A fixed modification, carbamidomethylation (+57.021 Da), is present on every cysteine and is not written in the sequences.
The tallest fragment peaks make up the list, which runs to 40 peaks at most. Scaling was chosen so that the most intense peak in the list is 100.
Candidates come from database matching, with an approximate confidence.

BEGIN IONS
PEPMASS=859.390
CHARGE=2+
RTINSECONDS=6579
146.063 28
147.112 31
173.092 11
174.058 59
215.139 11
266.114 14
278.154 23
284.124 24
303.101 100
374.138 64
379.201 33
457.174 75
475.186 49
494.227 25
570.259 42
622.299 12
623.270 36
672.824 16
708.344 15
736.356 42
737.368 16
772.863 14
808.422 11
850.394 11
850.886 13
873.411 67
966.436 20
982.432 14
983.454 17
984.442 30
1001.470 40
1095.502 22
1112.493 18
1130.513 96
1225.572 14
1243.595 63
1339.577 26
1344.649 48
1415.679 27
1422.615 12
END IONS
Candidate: [Acetyl]-MEATLEQHLEDTMK (firm)
Modified residues: acetylation on the N-terminus | Calculated mass: 1716.7699 Da | Bond coverage: 13 of 13 | Taxon: Homo sapiens | Observed mass: 1716.765 Da | Residues whose order the peaks leave open: none
Fragment annotation:
146.063 a1
147.112 y1
173.092 int. AT
174.058 b1
215.139 int. TL
278.154 y2
303.101 b2
374.138 b3
379.201 y3
457.174 b4-H2O
475.186 b4
494.227 y4
570.259 b5-H2O
622.299 y10²⁺
623.270 y5
672.824 y11²⁺
708.344 y12²⁺
736.356 y6
772.863 y13²⁺
873.411 y7
982.432 b8
983.454 y8-H2O
984.442 y8-NH3
1001.470 y8
1095.502 b9
1112.493 y9-H2O
1130.513 y9
1243.595 y10
1339.577 b11
1344.649 y11
1415.679 y12
1422.615 b12-H2O

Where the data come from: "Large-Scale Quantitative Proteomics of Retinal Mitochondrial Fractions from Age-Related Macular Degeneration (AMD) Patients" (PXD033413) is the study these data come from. The biological source of the sample is Homo sapiens. Sample conditions: material: retinal pigment epithelium, organelle-enriched fraction; clinical group: no AMD (Minnesota Grading System stage 1). Peptides were generated by digestion with trypsin. Tandem mass spectra were obtained on Orbitrap Fusion Lumos.